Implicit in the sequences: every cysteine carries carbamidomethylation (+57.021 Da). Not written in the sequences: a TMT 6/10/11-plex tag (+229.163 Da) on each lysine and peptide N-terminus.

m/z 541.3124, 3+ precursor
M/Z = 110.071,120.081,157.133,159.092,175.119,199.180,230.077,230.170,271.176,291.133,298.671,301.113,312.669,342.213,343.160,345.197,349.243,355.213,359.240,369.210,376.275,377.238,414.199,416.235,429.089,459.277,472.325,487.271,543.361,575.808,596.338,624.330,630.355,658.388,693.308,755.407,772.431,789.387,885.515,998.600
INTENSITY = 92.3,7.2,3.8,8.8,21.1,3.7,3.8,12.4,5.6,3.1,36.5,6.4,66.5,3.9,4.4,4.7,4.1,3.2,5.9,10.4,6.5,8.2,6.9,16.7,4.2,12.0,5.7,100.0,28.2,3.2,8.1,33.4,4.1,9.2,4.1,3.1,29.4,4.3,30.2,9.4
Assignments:
mz,ion
110.07,imm H
175.12,y1
230.08,ND internal
230.17,whole tag
271.18,y2-NH3
301.11,NDA internal
312.67,b4^2
342.21,y3-NH3
343.16,LND internal
345.20,b1
359.24,y3
369.21,b5^2
414.20,LNDA internal
416.24,b2
459.28,a3
472.33,y4
487.27,b3
543.36,y5
575.81,b9^2
596.34,a4
624.33,b4
658.39,y6
755.41,y7-NH3
772.43,y7
885.52,y8
998.60,y9
Top hit: DAAHLLNDALAIR (very strong, 99%)
Chemical formula: C68[13C]4H121N20[15N]O21 | Theoretical neutral mass: 1620.9150 Da | Precursor mass error: +0.2 ppm | Bonds covered: 11 of 12 | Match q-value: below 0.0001 | Protein: Kinesin light chain (Klc2, A0A8I5Y868) | Residues: 328-340 | Species: Rattus norvegicus | Neutral mass: 1620.915 Da | Residues whose order the peaks leave open: A11-I12

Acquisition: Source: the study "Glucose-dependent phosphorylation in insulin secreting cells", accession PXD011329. Species of origin: Rattus norvegicus. RIPA lysis, TCEP reduction, iodoacetamide alkylation, methanol/chloroform precipitation, trypsin/LysC digestion, TMT10plex labelling and pooling, TiO2 phosphopeptide enrichment; nano RP-LC MS/MS on an LTQ Orbitrap Elite with C18 PepMap columns. Sample details: strain: INS-1E; material: cell lysate; medium: Krebs-Ringer bicarbonate HEPES buffer; multiplexed conditions: high glucose 16.7 mM and low glucose 2.5 mM at 5, 30 and 60 min. The proteins were cleaved with trypsin. Note that the instrument was LTQ Orbitrap Elite.